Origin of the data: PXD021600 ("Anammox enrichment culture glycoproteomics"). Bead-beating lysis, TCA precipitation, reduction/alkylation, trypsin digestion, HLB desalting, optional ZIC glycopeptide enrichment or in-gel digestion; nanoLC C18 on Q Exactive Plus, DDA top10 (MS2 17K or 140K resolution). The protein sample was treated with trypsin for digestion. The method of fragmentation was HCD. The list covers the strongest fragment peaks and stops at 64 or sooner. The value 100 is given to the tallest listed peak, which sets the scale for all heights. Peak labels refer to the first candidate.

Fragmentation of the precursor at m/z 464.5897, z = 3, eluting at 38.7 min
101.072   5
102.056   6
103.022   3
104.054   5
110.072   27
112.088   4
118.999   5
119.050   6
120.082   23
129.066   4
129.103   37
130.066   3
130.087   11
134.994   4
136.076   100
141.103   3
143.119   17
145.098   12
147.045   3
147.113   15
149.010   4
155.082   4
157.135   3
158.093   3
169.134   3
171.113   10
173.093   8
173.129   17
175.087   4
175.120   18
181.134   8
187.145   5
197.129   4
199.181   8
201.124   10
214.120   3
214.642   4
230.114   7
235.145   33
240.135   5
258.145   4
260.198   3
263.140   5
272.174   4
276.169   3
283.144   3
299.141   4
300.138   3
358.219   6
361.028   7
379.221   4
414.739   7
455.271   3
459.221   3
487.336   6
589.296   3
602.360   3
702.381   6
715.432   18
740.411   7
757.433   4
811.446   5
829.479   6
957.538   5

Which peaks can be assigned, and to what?
- 175.120: y1 +R
- 487.336: y4 +ALK
- 715.432: y6 +PM
- 358.219: y6 2+
- 829.479: y7 +N
- 957.538: y9 +GA
- 263.140: b2 +YV
- 158.093: y1-NH3
- 235.145: a2
- 230.114: int TAG
- 283.144: int ANP
- 300.138: int PMA
- 104.054: imm(M)
- 112.088: imm(R-NH3)
- 136.076: imm(Y)

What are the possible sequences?
YVTAGANPMALKR
P(correct): 99%

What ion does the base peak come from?
Ion: imm(Y). m/z: 136.076. Corresponds to the immonium ion of tyrosine.

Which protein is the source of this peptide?
Chaperonin GroEL (groEL, Q1PY41, Kuenenia stuttgartiensis), residues 106 to 118.

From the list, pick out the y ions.
y1, y4, y6, y7 and y9.